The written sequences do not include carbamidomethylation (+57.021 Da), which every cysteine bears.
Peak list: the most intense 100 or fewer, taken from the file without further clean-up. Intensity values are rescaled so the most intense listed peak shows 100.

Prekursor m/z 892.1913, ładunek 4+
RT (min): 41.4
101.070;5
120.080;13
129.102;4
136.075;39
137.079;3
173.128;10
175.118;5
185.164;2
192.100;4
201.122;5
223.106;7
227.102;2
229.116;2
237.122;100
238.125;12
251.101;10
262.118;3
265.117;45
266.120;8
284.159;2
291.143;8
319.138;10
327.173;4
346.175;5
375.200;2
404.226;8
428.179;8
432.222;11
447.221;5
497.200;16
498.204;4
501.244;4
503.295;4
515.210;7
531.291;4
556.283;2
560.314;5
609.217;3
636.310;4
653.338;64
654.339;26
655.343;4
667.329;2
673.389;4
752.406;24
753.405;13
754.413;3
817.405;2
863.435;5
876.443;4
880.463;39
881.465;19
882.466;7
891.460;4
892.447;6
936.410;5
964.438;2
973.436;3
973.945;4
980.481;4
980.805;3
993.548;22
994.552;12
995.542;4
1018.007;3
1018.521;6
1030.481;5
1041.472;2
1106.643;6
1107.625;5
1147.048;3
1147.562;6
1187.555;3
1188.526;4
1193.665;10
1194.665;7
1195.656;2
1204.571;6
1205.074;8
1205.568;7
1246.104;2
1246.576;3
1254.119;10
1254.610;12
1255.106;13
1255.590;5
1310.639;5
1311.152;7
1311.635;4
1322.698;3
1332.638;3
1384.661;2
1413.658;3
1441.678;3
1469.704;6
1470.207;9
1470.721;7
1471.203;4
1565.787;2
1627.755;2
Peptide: TYYSIGGGFIVDEEHFGKENESLIQVPYAFR
Est. probability: 99%
Lower-ranked matches: nothing close
PTMs: none | Formula: C165H237N39O50 | Backbone bonds with an ion: 19 of 30 | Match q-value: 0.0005 | Source protein: L-serine dehydratase (VC_1300, Q9KSF6) | Location: 142-172 | Taxon: Vibrio cholerae | Measured neutral mass: 3564.736 Da
Assigned peaks:
m/z 237.122: a2
m/z 653.338: y5
m/z 265.117: b2
m/z 880.463: y7
m/z 136.075: imm Y
m/z 654.339: y5 13C
m/z 752.406: y6
m/z 993.548: y8
m/z 881.465: y7 13C
m/z 497.200: b4-H2O
m/z 753.405: y6 13C
m/z 1255.106: y21²⁺ 13C2
m/z 120.080: imm F
m/z 1254.610: y21²⁺ 13C
m/z 238.125: a2 13C
m/z 994.552: y8 13C
m/z 432.222: y7-NH3²⁺
m/z 173.128: int(SI-CO)
m/z 319.138: int(GGGF)
m/z 1193.665: y10
m/z 1254.119: y21²⁺
m/z 251.101: int(YS)
m/z 1470.207: y26²⁺ 13C
m/z 428.179: b3
m/z 1205.074: y20²⁺ 13C
m/z 266.120: b2 13C
m/z 1205.568: y20²⁺ 13C2
m/z 515.210: b4
m/z 1470.721: y26²⁺ 13C2
m/z 882.466: y7 13C2
m/z 223.106: int(YS-CO)
m/z 1194.665: y10 13C
m/z 1469.704: y26²⁺
m/z 1106.643: y9
m/z 1204.571: y20²⁺
m/z 101.070: imm Q
m/z 175.118: y1
m/z 1310.639: y22²⁺
m/z 863.435: y7-NH3
m/z 1255.590: b12-H2O
m/z 201.122: int(SI)
m/z 498.204: b4-H2O 13C
m/z 636.310: y5-NH3
m/z 327.173: y5²⁺
m/z 655.343: y5 13C2
m/z 1018.007: y17²⁺
m/z 1322.698: y11
m/z 137.079: imm Y 13C
m/z 1147.048: y19²⁺
m/z 262.118: int(GGF)
m/z 754.413: y6 13C2
m/z 556.283: y4
m/z 1565.787: y13
m/z 375.200: int(GGFI)

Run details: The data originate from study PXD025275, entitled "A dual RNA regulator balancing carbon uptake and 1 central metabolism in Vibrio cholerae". Organism of origin: Vibrio cholerae O1 biovar El Tor str. N16961. Anti-FLAG co-immunoprecipitation from mid-log LB cultures; SP3 cleanup, reduction, alkylation, trypsin digestion; nanoLC on Acclaim PepMap C18 (50 cm) coupled to Q Exactive Plus; Proteome Discoverer SequestHT search. The sample: material: cell lysate immunoprecipitate; genotype: wild type with SPA-tagged vcdP over-expression plasmid; treatment: anti-FLAG pull-down; medium: LB; time: mid-log phase. Peptides were generated by digestion with trypsin. Instrument used: Q Exactive Plus. Fragmentation used: HCD.